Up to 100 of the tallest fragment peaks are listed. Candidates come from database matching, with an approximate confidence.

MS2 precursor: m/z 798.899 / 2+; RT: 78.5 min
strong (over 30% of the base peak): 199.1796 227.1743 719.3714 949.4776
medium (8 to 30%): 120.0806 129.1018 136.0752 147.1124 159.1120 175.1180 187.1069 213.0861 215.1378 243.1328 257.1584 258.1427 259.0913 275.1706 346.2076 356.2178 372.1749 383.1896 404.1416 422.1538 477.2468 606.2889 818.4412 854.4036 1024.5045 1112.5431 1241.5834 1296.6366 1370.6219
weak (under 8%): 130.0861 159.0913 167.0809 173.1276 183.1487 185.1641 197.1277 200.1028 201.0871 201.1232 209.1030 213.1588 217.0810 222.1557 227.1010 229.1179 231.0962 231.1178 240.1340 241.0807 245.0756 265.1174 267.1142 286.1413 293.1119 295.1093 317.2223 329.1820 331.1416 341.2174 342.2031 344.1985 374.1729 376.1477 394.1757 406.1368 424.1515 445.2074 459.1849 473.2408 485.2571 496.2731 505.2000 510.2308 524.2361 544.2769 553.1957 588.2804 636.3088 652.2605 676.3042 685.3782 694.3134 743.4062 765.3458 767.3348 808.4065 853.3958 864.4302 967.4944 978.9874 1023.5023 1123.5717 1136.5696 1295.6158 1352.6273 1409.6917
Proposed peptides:
1. LLEEYMVLEMAQK [0.99]
Chemical formula: C71H117N15O22S2
Theoretical neutral mass: 1595.7939 Da
Explained intensity: 71%
Bond coverage: 11 of 12
Neutral mass: 1595.783 Da
Matched peaks: a2 = 199.1796; b2 = 227.1743; y6 = 719.3714; y8 = 949.4776; y7 = 818.4412; imm(Y) = 136.0752; y4 = 477.2468; int. LE = 243.1328; y9 = 1112.5431; y3 = 346.2076; y5 = 606.2889; int. EE = 259.0913; y11 = 1370.6219; y1-18 = 129.1018; y2-17 = 258.1427; int. EEY = 422.1538; y1 = 147.1124; y10 = 1241.5834; int. LEE = 372.1749; b3 = 356.2178; y2 = 275.1706; int. EEY-18 = 404.1416; int. LE-28 = 215.1378; y2-18 = 257.1584; int. EE-18 = 241.0807; int. EY = 293.1119; y1-17 = 130.0861; int. EE-28 = 231.0962; int. EYM = 424.1515; int. VL = 213.1588; int. YM = 295.1093; b4 = 485.2571; int. LEM = 374.1729; int. AQ = 200.1028; y5-18 = 588.2804; int. MVLE = 473.2408; int. MAQ = 331.1416; int. VLE = 342.2031; int. YMV = 394.1757; int. YM-28 = 267.1142; int. EEYM = 553.1957; y3-17 = 329.1820; int. EY-28 = 265.1174; int. MVL = 344.1985; int. LEMA = 445.2074; int. VL-28 = 185.1641; y11-18 = 1352.6273

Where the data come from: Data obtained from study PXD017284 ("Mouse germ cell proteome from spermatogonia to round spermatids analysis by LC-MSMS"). Species of origin: Mus musculus. The proteins were cleaved with trypsin. Acquisition: HCD on Q Exactive HF.